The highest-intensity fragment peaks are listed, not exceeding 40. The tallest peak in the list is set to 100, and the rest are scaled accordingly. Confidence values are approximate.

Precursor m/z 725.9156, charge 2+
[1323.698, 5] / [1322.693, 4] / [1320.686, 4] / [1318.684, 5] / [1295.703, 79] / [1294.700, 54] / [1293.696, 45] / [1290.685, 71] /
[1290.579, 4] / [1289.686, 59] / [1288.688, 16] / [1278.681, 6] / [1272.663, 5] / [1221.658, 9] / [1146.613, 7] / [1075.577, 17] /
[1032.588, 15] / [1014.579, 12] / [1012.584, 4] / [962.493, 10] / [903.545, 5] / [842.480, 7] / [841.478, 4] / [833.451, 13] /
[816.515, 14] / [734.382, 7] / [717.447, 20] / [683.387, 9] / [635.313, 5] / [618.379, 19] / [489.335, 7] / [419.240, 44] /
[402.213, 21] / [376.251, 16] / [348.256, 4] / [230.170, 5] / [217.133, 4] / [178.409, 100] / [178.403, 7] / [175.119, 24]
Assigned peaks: 175.119 [y1]; 348.256 [a1]; 376.251 [b1]; 402.213 [y3-NH3]; 419.240 [y3]; 489.335 [b2]; 618.379 [b3]; 635.313 [y5]; 717.447 [b4]; 734.382 [y6]; 816.515 [b5]; 833.451 [y7]; 903.545 [b6]; 962.493 [y8]; 1014.579 [b7-H2O]; 1032.588 [b7]; 1075.577 [y9]
Possible sequences:
1. [+304.2071]-ALEVVSEPFR (confidence 99%)
Chemical formula: C60[13C]7H108N14[15N]2O19 | Backbone bonds with an ion: 8 of 9 | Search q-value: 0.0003 | Taxon: Homo sapiens | Precursor neutral mass: 1449.817 Da | Order taken from the database: P8-F9

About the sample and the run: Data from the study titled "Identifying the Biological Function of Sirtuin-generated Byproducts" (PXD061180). The origin of the sample is Homo sapiens. The proteins underwent trypsin digestion. The spectra come from Orbitrap Fusion Lumos, and fragmentation was by HCD.